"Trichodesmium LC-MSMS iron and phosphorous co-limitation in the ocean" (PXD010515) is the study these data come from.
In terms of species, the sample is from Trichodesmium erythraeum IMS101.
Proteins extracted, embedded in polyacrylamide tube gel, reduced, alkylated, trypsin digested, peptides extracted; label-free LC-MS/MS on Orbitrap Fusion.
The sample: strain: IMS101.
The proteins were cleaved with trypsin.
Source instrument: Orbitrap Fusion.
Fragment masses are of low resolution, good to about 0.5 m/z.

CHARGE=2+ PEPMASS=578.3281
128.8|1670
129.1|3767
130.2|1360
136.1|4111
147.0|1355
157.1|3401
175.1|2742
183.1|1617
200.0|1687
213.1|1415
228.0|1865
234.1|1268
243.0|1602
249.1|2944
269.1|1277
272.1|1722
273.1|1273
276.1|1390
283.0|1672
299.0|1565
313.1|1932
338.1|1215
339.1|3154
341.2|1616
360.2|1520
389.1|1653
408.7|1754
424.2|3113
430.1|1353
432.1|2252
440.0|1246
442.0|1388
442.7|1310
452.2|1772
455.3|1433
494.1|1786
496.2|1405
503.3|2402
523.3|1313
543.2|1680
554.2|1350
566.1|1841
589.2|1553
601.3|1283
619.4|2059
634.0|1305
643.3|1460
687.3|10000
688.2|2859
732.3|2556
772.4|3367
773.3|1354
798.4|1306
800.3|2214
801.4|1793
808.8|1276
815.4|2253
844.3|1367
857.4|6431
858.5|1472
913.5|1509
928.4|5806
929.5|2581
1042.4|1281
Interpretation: LNAGLGSLGTPR [99%]
Modifications: none | Theoretical neutral mass: 1154.6408 Da | Backbone bonds with an ion: 9 of 11 | Source protein: DUF2252 domain-containing protein (Tery_4516, Q10W73) | Position in protein: 289-300 | Taxon: Trichodesmium erythraeum | Measured neutral mass: 1154.642 Da | Residues whose order the peaks leave open: G6-S7, G9-T10
Fragment ions: 157.1 (y1-H2O), 175.1 (y1), 200.0 (a2), 228.0 (b2), 272.1 (y2), 299.0 (b3), 338.1 (b4-H2O), 339.1 (b4-NH3), 430.1 (y4), 452.2 (b5-NH3), 543.2 (y5), 687.3 (y7), 688.2 (y7+i), 800.3 (y8), 857.4 (y9), 858.5 (y9+i), 928.4 (y10), 929.5 (y10+i), 1042.4 (y11)